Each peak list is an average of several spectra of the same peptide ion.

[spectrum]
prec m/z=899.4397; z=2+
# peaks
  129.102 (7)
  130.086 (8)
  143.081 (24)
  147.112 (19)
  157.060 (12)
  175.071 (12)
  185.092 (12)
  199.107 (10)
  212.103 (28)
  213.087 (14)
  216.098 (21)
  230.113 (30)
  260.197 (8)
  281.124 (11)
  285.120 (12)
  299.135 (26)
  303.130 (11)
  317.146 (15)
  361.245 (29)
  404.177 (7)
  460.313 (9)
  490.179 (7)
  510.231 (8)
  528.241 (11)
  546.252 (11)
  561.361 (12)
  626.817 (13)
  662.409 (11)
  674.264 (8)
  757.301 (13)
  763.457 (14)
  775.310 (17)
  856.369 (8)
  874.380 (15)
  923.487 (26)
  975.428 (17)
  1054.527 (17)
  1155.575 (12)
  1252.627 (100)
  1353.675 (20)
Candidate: AASSQTPTMC(cam)TTTVTIK
Match confidence: secure, 99%
Mods: carbamidomethylation on C10
Chemical formula: C73H128N20O28S2
Theoretical neutral mass: 1796.8648 Da
Order not fixed by the main ion series: none
Annotated peaks: y1-H2O+ 129.102, y1-NH3+ 130.086, b2+ 143.081, y1+ 147.112, internal SS-H2O 157.060, internal SS 175.071, internal TP 199.107, b3-H2O+ 212.103, internal SQ 216.098, b3+ 230.113, y2+ 260.197, internal SSQ-H2O 285.120, b4-H2O+ 299.135, internal SSQ 303.130, b4+ 317.146, y3+ 361.245, internal SSQT 404.177, y4+ 460.313, internal PTMC(cam) 490.179, b6-H2O+ 528.241, b6+ 546.252, y5+ 561.361, y11++ 626.817, y6+ 662.409, y7+ 763.457, y8+ 923.487, y9+ 1054.527, y10+ 1155.575, y11+ 1252.627, y12+ 1353.675

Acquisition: Organism: Homo sapiens. MS/MS fragmentation: HCD.